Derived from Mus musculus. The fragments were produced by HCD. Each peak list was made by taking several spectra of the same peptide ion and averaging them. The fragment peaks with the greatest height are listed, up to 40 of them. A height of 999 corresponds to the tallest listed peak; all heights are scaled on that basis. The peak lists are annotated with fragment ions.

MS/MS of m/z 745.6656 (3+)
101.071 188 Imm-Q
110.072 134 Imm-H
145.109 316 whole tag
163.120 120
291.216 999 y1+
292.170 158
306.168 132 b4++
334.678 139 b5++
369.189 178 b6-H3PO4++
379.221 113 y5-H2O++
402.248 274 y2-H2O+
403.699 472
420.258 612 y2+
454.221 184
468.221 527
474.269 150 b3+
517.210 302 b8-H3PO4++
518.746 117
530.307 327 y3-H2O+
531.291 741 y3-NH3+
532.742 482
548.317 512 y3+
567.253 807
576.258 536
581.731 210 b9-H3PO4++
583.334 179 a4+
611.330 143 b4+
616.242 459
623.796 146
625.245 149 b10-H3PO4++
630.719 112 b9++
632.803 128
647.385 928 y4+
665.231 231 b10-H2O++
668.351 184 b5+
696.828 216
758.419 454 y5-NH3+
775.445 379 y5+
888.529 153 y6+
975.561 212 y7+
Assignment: (+144.10)-LESHGS(+79.97)S(+79.97)EESLQVQEK(+144.10)
Reliability: firm, 99%
Other contenders: nothing close
Molecular formula: C81[13C]6H145N23[15N]2O39P2 | Monoisotopic mass: 2233.9749 Da | Backbone bonds with an ion: 10 of 15 | Source protein: Versican core protein (Vcan, Q62059)